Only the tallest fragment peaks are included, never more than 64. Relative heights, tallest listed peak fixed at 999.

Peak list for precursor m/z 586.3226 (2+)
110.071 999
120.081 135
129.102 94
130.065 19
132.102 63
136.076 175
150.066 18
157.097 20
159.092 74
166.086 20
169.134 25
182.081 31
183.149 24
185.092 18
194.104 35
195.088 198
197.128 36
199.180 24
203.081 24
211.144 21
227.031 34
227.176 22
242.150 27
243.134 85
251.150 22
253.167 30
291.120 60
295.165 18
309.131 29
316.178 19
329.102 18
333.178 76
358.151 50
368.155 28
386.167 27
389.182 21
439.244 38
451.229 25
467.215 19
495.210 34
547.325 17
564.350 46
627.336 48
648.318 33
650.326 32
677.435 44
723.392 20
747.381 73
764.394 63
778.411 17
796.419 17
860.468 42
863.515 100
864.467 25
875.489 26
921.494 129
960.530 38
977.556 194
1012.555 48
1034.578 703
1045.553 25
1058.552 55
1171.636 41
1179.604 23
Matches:
* HGNWIRLYL	high
PTMs: none | Molecular formula: C56H82N16O12 | Precursor error: +0.7 ppm | Matched intensity: 65% | Cleavages seen: 8 of 8 | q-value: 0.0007
Fragment annotation: {"y1": 132.102, "y2": 295.165, "y4": 564.350, "y5": 677.435, "y6": 863.515, "y7": 977.556, "y8": 1034.578, "b2": 195.088, "b3": 309.131, "b4": 495.210, "b6": 764.394, "b7^2": 439.244, "y4-17": 547.325, "y7-17": 960.530, "b3-18": 291.120, "a4": 467.215, "precursor": 1171.636, "internal-GNW": 358.151, "imm H": 110.071, "imm Y": 136.076, "imm W": 159.092}

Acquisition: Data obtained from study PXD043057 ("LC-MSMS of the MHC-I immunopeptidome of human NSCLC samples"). Sample: Homo sapiens. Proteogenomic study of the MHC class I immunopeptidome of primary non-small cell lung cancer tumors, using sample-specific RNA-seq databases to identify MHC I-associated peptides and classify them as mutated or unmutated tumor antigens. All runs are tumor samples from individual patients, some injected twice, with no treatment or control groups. Sample conditions: material: lung tumor tissue; clinical group: non-small cell lung carcinoma; extract: MHC class I immunoprecipitation (W6/32), eluted peptides. Undigested sample; no protease applied. The mass spectrometer was orbitrap.